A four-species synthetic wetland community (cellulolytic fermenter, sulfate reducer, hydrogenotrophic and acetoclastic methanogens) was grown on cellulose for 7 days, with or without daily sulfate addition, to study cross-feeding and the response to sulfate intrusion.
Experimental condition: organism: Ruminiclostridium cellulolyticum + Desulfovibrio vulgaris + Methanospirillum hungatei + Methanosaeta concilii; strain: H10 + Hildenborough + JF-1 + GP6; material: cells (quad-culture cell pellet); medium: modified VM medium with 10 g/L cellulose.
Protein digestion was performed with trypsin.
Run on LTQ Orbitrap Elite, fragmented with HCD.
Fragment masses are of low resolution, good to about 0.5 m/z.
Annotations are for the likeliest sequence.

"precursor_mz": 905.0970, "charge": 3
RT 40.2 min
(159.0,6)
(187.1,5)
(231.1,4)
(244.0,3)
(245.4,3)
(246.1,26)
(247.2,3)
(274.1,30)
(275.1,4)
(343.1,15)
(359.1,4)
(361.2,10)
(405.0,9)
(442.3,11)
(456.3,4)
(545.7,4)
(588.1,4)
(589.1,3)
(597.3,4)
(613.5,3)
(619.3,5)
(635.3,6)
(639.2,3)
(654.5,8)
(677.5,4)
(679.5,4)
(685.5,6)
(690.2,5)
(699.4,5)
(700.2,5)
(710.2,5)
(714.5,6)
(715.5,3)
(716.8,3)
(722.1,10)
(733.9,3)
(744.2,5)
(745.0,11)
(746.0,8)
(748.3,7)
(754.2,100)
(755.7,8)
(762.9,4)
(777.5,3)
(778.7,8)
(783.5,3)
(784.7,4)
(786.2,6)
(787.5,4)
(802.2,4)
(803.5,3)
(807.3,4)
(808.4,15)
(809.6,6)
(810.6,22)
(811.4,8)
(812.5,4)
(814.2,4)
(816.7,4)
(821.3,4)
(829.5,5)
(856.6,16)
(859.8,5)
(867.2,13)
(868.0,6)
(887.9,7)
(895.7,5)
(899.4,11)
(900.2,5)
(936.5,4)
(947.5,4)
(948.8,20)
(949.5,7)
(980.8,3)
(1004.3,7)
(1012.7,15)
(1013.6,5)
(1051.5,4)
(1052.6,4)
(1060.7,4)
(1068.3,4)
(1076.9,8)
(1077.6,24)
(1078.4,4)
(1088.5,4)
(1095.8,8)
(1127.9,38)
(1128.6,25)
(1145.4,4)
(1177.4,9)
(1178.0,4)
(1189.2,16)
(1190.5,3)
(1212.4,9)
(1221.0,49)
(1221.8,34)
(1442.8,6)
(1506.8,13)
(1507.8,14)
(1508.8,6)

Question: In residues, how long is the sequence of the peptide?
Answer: 23 amino acid residues.

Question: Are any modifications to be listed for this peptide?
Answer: Yes (oxidation on M21).

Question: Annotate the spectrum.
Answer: [(597.3, "y_5"), (808.4, "y_7 +PN"), (405.0, "y_7^2"), (936.5, "y_8 +Q"), (1051.5, "y_9 +D"), (1506.8, "y_13"), (754.2, "y_13^2"), (810.6, "y_14^2 +I"), (867.2, "y_15^2 +L"), (948.8, "y_16^2 +Y"), (1012.7, "y_17^2 +Q"), (1076.9, "y_18^2 +E"), (1127.9, "y_19^2 +T"), (1177.4, "y_20^2 +V"), (1221.0, "y_21^2 +S"), (274.1, "b_2 +SW"), (361.2, "b_3 +S"), (690.2, "b_6 +VTE"), (745.0, "y_13-H2O^2"), (343.1, "b_3-H2O"), (442.3, "b_4-H2O"), (246.1, "a_2"), (899.4, "p-H2O^3"), (159.0, "immonium W"), (809.6, "y_7 13C"), (1507.8, "y_13 13C")]

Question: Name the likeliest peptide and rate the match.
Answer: SWSVTEQYLIPTEKDQPNTSM[Oxidation]SR 99%

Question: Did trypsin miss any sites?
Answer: The count is 1, after K14.

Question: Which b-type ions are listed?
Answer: b2, b3 and b6.

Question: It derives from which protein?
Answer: Endoglucanase F (celCCF, P37698, Ruminiclostridium cellulolyticum), residues 109 to 131.